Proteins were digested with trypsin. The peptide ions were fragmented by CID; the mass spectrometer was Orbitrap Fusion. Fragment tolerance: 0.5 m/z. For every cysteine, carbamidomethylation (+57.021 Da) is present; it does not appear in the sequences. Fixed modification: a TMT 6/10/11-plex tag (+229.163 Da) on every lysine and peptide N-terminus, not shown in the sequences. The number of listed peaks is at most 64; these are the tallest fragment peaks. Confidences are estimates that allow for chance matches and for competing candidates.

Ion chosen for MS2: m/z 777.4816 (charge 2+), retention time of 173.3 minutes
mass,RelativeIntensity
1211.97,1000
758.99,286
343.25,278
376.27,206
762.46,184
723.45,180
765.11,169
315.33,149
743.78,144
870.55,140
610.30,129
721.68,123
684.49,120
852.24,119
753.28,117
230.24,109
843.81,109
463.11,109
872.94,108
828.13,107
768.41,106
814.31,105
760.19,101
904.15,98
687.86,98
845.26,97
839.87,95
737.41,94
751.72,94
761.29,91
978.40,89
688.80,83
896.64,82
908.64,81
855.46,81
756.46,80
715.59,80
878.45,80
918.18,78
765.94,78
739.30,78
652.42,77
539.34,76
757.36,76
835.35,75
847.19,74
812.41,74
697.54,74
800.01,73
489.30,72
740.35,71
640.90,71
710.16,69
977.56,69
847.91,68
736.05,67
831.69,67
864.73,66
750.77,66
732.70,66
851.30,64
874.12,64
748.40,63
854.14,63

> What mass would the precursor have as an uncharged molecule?
From (m/z − 1.00728) × 2 we get 1552.949 Da.

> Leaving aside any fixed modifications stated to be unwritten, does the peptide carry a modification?
No modifications to list.

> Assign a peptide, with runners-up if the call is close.
IPMLFLFSK - confident

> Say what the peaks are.
y1 376.27 | y3 610.30 | y4 723.45 | y5 870.55 | y8 1211.97 | b1 343.25 | b4 684.49 | a1 315.33 | p-18^2 768.41

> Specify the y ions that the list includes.
y1, y3, y4, y5 and y8.